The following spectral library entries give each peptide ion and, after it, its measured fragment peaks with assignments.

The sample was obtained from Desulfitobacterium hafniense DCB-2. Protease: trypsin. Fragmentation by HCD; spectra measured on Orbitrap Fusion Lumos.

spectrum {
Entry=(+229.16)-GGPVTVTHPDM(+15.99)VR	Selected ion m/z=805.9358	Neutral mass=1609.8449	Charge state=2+
106.668 0.027
106.973 0.030
110.072 0.083 <imm. H>
113.315 0.030
113.354 0.030
116.071 0.036
117.269 0.036
121.786 0.028
133.282 0.038
154.113 0.040
155.815 0.037
159.337 0.040
175.120 0.158 <y1>
178.250 0.281
178.256 0.199
192.417 0.049
212.152 0.040
230.171 0.153 <whole tag>
243.489 0.050
260.788 0.044
290.348 0.050
296.126 0.063
344.216 0.107 <b2>
357.227 0.253 <y3-CH4SO>
359.640 0.046
400.617 0.046
508.726 0.051
512.344 0.113 <a4>
540.338 0.126 <b4>
569.307 0.117 <y5-CH4SO>
641.386 0.178 <b5>
668.430 0.061
740.455 0.142 <b6>
743.912 0.084
764.929 0.060
765.419 0.069
773.936 1.000 <precursor-CH4SO 2+>
841.503 0.118 <b7>
906.480 0.071 <y8-CH4SO>
950.568 0.075 <a8>
977.637 0.048
978.563 0.133 <b8>
1029.327 0.053
1190.645 0.062 <b10>
1203.656 0.076 <y11-CH4SO>
1260.676 0.071 <y12-CH4SO>
1388.735 0.191
1389.735 0.238
1391.751 0.070
}
Conf.: high

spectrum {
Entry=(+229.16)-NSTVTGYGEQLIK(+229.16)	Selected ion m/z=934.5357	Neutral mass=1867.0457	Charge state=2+
136.076 0.100 <imm. Y>
173.150 0.061
176.160 0.066
178.252 0.062
186.154 0.066
187.072 0.067 <int. GE>
188.161 0.131
230.171 1.000 <whole tag>
230.178 0.046
315.132 0.121 <int. GEQ>
316.220 0.159 <a1>
344.215 0.371 <b1>
376.278 0.842 <y1>
403.253 0.205 <a2>
428.216 0.058 <int. GEQL>
431.248 0.360 <b2>
488.270 0.123
489.363 0.460 <y2>
502.286 0.051
504.301 0.269 <a3>
514.286 0.163 <b3-H2O>
532.296 0.772 <b3>
559.344 0.040
587.339 0.048
602.448 0.250 <y3>
603.370 0.249 <a4>
613.354 0.116 <b4-H2O>
631.365 0.509 <b4>
688.386 0.081
704.418 0.072 <a5>
713.480 0.085 <y4-NH3>
714.402 0.065 <b5-H2O>
730.507 0.186 <y4>
732.413 0.365 <b5>
745.408 0.047
749.350 0.044
771.424 0.088 <b6-H2O>
789.435 0.462 <b6>
859.550 0.079 <y5>
916.571 0.277 <y6>
924.504 0.232 <a7>
925.525 0.050 <precursor-H2O 2+>
952.499 0.298 <b7>
1009.521 0.211 <b8>
1079.636 0.105 <y7>
1110.569 0.135 <a9>
1136.657 0.256 <y8>
1138.564 0.386 <b9>
1155.590 0.104
1237.705 0.296 <y9>
1238.626 0.099 <a10>
1248.612 0.044 <b10-H2O>
1249.599 0.043 <b10-NH3>
1266.622 0.424 <b10>
1336.774 0.087 <y10>
1351.712 0.056 <a11>
1379.707 0.180 <b11>
1437.821 0.052 <y11>
1492.791 0.083 <b12>
1524.855 0.060 <y12>
1692.914 0.042
1709.934 0.079
1710.933 0.112
1713.941 0.062
}
Conf.: high

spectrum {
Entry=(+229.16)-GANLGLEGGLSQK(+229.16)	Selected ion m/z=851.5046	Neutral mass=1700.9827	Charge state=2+
169.134 0.052
173.151 0.040
178.250 0.205
178.257 0.066
186.089 0.042
186.154 0.057
188.161 0.092
197.130 0.052
228.135 0.048 <int. GGL>
230.171 1.000 <whole tag>
230.178 0.063
259.198 0.056 <a1>
287.193 0.140 <b1>
301.245 0.047
326.173 0.040
330.236 0.160 <a2>
358.231 0.197 <b2>
375.258 0.039
376.278 0.294 <y1>
436.294 0.056
444.280 0.138 <a3>
450.293 0.040
472.275 0.467 <b3>
473.332 0.463
486.819 0.116
491.811 0.053
500.816 0.131
504.338 0.062 <y2>
557.364 0.166 <a4>
584.880 0.040
585.360 0.146 <b4>
587.432 0.084
591.371 0.170 <y3>
598.391 0.038
598.877 0.098
642.381 0.292 <b5>
663.400 0.076
715.490 0.040
727.471 0.138 <a6>
755.465 0.126 <b6>
761.477 0.041 <y5>
818.498 0.164 <y6>
856.514 0.040 <a7>
884.508 0.112 <b7>
885.512 0.141
941.532 0.047 <b8>
947.541 0.067 <y7>
948.543 0.087
972.629 0.085
998.552 0.088 <b9>
999.557 0.120
1000.623 0.071
1111.635 0.039 <b10>
1112.639 0.053 <b10 isotope>
1117.649 0.046 <y9>
1118.650 0.110
1199.667 0.059
1231.735 0.055
1327.727 0.038
1473.840 0.040
1530.858 0.039
1544.875 0.064
1545.871 0.104
1547.879 0.064
}
Conf.: high

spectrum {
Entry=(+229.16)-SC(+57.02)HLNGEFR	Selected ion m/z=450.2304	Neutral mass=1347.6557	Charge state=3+
101.072 0.025
102.056 0.021 <imm. E>
110.072 1.000 <imm. H>
115.087 0.027
116.071 0.036
120.082 0.140 <imm. F>
136.077 0.025
158.093 0.097 <y1-NH3>
172.073 0.053 <int. NG>
175.120 0.208 <y1>
176.161 0.022
178.252 0.083
181.110 0.022
183.150 0.055
190.099 0.074
221.105 0.030
230.172 0.228 <whole tag>
248.149 0.048
248.182 0.116
249.100 0.026
253.077 0.029
253.095 0.051
284.090 0.027
285.141 0.038
289.209 0.034 <a1>
293.654 0.681
301.116 0.072 <int. NGE>
305.163 0.128 <y2-NH3>
307.652 0.077 <b3 2+>
317.205 0.187 <b1>
322.190 0.267 <y2>
334.231 0.061
339.205 0.022
376.278 0.223
379.896 0.047
386.227 0.072
395.742 0.074
409.739 0.085
447.316 0.024
459.226 0.050 <b2-H2O>
464.272 0.138
477.237 0.425 <b2>
478.269 0.193
479.235 0.039
487.311 0.058
508.255 0.125 <y4>
523.287 0.026
526.796 0.035
569.341 0.078
583.338 0.067
584.355 0.119
586.301 0.177 <a3>
605.271 0.110 <y5-NH3>
614.296 0.180 <b3>
618.381 0.023
622.298 0.278 <y5>
633.266 0.033
647.368 0.053
690.355 0.023
699.382 0.129
705.414 0.023
735.382 0.113 <y6>
770.405 0.037
955.529 0.044
}
Conf.: high

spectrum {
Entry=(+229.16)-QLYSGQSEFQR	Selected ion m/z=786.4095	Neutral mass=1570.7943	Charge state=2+
102.055 0.070 <imm. E>
116.071 0.155
120.081 0.347 <imm. F>
136.077 0.117 <imm. Y>
158.093 0.133 <y1-NH3>
175.120 0.531 <y1>
176.161 0.121
178.248 0.109
178.254 0.866
186.088 0.074 <int. GQ>
188.160 0.100
217.083 0.087 <int. SE>
230.171 0.818 <whole tag>
247.198 0.167
254.870 0.070
268.142 0.086
269.126 0.128
273.120 0.133 <int. SGQ>
276.136 0.132 <int. FQ>
286.152 0.119 <y2-NH3>
309.912 0.075
330.236 0.412 <a1>
358.231 0.916 <b1>
416.195 0.128
433.221 0.156 <y3-NH3>
443.319 0.211 <a2>
450.248 0.338 <y3>
471.315 0.435 <b2>
549.653 0.081
606.383 0.087 <a3>
634.379 0.438 <b3>
666.325 0.083 <y5>
721.412 0.263 <b4>
777.400 0.126 <precursor-H2O 2+>
777.892 0.082 <precursor-NH3 2+>
778.432 0.198 <b5>
795.460 0.082
804.443 0.068
846.452 0.077
851.406 0.189 <y7>
878.495 0.147 <a6>
906.492 0.398 <b6>
921.404 0.121 <y8-NH3>
938.436 0.464 <y8>
965.526 0.075 <a7>
975.510 0.126 <b7-H2O>
993.526 0.278 <b7>
1079.551 0.089
1084.479 0.068 <y9-NH3>
1085.154 0.068
1094.577 0.128 <a8>
1101.500 0.681 <y9>
1104.560 0.119 <b8-H2O>
1122.567 0.410 <b8>
1179.532 0.074
1214.584 0.867 <y10>
1342.643 0.250
1395.670 0.095
1396.653 0.198
1397.665 0.215
1400.660 0.082
1413.678 0.792
1414.680 1.000
1416.689 0.488
}
Conf.: high